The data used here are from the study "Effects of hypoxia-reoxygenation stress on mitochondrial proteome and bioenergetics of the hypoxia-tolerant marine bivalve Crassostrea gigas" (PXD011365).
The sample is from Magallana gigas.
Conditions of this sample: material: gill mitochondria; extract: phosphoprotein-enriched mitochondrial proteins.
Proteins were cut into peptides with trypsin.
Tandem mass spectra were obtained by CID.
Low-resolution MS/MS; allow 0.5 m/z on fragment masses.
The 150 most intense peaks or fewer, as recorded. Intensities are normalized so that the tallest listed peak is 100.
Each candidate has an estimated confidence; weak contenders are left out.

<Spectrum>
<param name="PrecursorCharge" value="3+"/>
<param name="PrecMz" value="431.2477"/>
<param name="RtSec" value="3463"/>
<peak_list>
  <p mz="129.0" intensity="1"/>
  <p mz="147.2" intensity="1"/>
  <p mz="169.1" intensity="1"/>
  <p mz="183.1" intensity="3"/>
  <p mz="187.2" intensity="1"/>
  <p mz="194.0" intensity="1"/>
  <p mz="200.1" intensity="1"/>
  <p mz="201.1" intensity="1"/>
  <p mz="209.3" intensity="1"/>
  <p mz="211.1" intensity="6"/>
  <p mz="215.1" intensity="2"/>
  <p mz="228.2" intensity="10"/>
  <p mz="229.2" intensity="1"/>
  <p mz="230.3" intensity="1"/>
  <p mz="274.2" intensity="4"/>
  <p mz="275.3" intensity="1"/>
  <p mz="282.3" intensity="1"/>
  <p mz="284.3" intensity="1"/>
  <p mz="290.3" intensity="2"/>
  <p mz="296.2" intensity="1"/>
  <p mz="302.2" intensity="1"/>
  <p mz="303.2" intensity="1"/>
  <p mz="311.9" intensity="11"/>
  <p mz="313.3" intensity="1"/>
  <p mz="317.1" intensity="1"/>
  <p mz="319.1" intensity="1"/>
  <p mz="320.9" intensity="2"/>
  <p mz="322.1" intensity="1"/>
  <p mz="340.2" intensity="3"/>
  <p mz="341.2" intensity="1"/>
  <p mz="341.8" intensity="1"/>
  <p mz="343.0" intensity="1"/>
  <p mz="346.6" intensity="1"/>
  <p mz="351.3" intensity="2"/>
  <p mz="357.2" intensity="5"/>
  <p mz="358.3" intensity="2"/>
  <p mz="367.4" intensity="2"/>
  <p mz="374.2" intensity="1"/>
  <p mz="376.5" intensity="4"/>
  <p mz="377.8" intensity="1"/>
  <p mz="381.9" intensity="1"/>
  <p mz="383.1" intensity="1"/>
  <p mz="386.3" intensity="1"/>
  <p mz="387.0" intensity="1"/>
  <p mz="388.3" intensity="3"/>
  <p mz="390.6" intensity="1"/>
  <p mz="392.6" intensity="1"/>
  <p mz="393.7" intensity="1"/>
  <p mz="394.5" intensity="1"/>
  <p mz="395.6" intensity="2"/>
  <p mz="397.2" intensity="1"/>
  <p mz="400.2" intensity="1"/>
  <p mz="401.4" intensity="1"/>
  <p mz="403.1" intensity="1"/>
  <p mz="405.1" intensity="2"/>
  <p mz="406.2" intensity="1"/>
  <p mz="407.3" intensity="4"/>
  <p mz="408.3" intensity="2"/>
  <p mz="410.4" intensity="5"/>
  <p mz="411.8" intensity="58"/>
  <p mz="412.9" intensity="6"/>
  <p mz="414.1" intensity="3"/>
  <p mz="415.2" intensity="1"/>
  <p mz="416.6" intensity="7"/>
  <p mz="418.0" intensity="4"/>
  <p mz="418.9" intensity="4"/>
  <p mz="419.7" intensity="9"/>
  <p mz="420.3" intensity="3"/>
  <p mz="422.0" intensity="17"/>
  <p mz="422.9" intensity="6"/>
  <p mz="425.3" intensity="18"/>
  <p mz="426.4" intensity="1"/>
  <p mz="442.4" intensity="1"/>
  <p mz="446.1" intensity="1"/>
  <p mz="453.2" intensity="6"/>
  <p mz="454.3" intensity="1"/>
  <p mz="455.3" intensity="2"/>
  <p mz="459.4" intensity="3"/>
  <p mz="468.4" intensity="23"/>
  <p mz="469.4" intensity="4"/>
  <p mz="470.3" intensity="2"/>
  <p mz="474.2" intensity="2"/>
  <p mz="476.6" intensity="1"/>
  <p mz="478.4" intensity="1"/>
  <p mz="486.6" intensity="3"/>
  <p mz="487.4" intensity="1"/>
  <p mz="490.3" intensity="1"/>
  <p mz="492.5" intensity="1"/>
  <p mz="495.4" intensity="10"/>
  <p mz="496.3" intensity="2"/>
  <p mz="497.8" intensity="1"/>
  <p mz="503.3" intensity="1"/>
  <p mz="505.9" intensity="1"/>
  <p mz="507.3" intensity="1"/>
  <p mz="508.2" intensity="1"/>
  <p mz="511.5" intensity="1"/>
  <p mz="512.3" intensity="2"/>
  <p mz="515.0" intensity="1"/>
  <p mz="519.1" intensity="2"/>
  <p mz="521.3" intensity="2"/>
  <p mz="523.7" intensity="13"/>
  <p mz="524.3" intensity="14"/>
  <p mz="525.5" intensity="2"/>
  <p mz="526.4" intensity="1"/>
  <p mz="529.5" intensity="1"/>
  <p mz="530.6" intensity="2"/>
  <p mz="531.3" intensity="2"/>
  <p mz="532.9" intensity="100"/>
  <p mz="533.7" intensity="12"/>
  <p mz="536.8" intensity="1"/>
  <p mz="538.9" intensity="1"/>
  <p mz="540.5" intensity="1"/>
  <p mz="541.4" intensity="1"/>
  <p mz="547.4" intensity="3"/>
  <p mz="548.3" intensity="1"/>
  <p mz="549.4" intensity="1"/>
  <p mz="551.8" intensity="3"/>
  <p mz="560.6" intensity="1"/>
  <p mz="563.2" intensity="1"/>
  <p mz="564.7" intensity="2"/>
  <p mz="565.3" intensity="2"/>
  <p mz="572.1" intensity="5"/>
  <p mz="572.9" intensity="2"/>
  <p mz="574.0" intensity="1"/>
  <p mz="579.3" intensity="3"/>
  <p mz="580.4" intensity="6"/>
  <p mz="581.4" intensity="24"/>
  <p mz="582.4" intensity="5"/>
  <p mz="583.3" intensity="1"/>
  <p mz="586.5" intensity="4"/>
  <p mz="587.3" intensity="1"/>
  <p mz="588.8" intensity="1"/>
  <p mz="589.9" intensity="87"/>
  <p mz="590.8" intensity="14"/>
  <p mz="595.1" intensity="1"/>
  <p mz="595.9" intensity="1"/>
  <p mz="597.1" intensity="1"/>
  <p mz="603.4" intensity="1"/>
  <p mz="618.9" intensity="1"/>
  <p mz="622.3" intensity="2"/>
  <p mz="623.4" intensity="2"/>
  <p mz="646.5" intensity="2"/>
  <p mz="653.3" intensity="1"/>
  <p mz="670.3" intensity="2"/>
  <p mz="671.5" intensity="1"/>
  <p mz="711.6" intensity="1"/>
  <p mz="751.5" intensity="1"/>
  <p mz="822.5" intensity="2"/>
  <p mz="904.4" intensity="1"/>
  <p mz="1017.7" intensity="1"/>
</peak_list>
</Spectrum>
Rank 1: LNEIAEYAIKK, probability 99%
Mods: none
Calculated monoisotopic mass: 1290.7184 Da
Explained intensity: 50%
Bonds covered: 7 of 10
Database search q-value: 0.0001
Observed mass: 1290.721 Da
Residues whose order the peaks leave open: Y7-A8, I9-K11
Marked peaks: y(9)++ (532.9), y(10)++ (589.9), y(7)++ (411.8), y(8)++ (468.4), parent-H2O+++ (425.3), y(5)++ (311.9), b(2) (228.2), b(2)-NH3 (211.1), b(3) (357.2), y(6)++ (376.5), y(3) (388.3), b(3)-NH3 (340.2)